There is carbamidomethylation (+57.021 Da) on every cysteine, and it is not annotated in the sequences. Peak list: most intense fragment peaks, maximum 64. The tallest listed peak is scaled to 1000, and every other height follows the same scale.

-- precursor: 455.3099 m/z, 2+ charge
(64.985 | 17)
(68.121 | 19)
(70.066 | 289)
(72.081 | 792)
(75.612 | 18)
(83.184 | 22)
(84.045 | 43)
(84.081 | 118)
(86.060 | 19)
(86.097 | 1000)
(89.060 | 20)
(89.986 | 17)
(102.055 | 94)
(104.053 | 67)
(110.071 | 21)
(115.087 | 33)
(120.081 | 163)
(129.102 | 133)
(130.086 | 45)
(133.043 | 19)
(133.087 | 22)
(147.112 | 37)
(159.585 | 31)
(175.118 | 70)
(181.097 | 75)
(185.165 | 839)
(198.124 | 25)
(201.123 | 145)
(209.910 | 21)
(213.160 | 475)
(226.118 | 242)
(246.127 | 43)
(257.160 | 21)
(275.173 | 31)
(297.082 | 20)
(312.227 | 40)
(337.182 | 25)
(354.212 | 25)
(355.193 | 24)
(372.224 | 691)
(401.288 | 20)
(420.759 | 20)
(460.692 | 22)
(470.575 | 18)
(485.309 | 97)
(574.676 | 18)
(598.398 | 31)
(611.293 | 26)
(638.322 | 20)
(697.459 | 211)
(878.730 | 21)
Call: VIVLLPQK
Probability correct: 0.99
Monoisotopic mass: 908.6059 Da
Intensity explained: 82%
Bond coverage: 6 of 7
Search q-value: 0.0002
Organism: Homo sapiens
Measured neutral mass: 908.605 Da
Order not shown by the fragments: V1-I2
Interpreted peaks: {"Imm-P": 70.066, "Imm-V": 72.081, "Imm-Q-NH3": 84.045, "Imm-K-NH3": 84.081, "Imm-L/I": 86.097, "y1-H2O": 129.102, "y1-NH3": 130.086, "y1": 147.112, "a2": 185.165, "internal PQ-CO": 198.124, "b2": 213.160, "internal PQ": 226.118, "y2-H2O": 257.160, "y2": 275.173, "b3": 312.227, "y3-H2O": 354.212, "y3-NH3": 355.193, "y3": 372.224, "y4": 485.309, "y5": 598.398, "y6": 697.459}

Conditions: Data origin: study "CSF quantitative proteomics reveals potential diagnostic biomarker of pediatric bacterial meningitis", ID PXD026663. This sample is of Homo sapiens origin. Conditions of this sample: material: cerebrospinal fluid. The enzyme used for digestion was trypsin. MS/MS acquired on Q Exactive. Peaks come from MaxQuant's processed lists, in which most multiply charged fragments are given as 1+.